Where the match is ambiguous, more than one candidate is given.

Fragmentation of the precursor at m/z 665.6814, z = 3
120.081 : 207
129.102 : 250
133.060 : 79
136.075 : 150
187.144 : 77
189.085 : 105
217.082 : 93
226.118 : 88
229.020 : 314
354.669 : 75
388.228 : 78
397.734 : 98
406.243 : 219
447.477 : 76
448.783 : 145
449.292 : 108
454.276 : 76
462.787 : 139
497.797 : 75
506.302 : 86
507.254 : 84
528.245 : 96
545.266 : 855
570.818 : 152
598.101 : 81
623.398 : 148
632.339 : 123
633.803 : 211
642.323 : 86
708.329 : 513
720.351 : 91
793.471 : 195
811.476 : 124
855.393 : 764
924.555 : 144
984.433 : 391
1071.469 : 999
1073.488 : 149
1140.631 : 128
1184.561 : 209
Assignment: KRIPQSTLSEFYPRDSA (confidence 0.90)
Error: +0.1 ppm | Explained intensity: 75% | Cleavages seen: 7 of 16 | Precursor neutral mass: 1994.022 Da
Peaks accounted for: 120.08 [F immonium], 136.08 [Y immonium], 189.09 [int(ST)], 217.08 [int(SE)], 226.12 [int(PQ)], 354.67 [y6(2+)], 397.73 [b7-NH3(2+)], 406.24 [b7(2+)], 454.28 [b8-NH3(2+)], 462.79 [b8(2+)], 506.30 [b9(2+)], 528.25 [y5-NH3], 545.27 [y5], 570.82 [b10(2+)], 623.40 [b5], 708.33 [y6], 793.47 [b7-H2O], 811.48 [b7], 855.39 [y7], 924.56 [b8], 984.43 [y8], 1071.47 [y9], 1140.63 [b10], 1184.56 [y10]

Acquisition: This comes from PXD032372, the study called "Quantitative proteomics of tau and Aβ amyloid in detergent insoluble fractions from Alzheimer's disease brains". Sample: Homo sapiens. The sample: material: frontal cortex; clinical group: Alzheimer's disease. The proteins had been digested by Lys-N. Mass spectrometer Orbitrap Eclipse, fragmentation HCD.